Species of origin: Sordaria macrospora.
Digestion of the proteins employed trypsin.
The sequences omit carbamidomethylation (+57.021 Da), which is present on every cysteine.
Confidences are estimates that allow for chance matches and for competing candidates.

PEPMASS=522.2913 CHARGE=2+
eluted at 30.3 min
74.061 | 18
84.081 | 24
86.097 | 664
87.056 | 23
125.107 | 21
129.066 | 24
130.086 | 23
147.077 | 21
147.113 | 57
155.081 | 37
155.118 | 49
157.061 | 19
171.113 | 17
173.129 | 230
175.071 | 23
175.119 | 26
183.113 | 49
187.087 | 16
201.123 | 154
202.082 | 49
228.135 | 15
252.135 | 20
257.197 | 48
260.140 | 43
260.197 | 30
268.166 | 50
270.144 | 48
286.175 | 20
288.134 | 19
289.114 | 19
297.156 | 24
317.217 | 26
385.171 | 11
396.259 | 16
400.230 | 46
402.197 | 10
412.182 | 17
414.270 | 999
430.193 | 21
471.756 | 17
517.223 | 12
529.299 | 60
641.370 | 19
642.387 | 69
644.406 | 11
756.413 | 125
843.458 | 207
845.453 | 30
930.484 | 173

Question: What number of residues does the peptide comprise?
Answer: 10 residues.

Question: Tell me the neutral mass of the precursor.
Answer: 1042.568 Da, found by subtracting 1.00728 from the m/z and multiplying the difference by 2.

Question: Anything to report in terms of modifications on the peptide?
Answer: Nope.

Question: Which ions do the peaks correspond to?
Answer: 147.113 is y1, 260.197 is y2, 317.217 is y3, 414.270 is y4, 529.299 is y5, 642.387 is y6, 756.413 is y7, 843.458 is y8, 930.484 is y9, 201.123 is b2, 402.197 is b4, 130.086 is y1-NH3, 396.259 is y4-H2O, 183.113 is b2-H2O, 270.144 is b3-H2O, 385.171 is b4-NH3, 173.129 is a2, 147.077 is SS-CO internal, 155.081 is PG internal, 157.061 is SS-H2O internal, 171.113 is GL internal, 175.071 is SS internal, 202.082 is SN internal, 228.135 is NL internal, 268.166 is PGL internal, 289.114 is SSN internal, 430.193 is SNLD internal, 84.081 is imm. K-NH3, 86.097 is imm. L/I, 87.056 is imm. N

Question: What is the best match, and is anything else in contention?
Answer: LSSNLDPGLK
Assignment confidence: high, 99%

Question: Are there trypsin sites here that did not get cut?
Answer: No missed sites.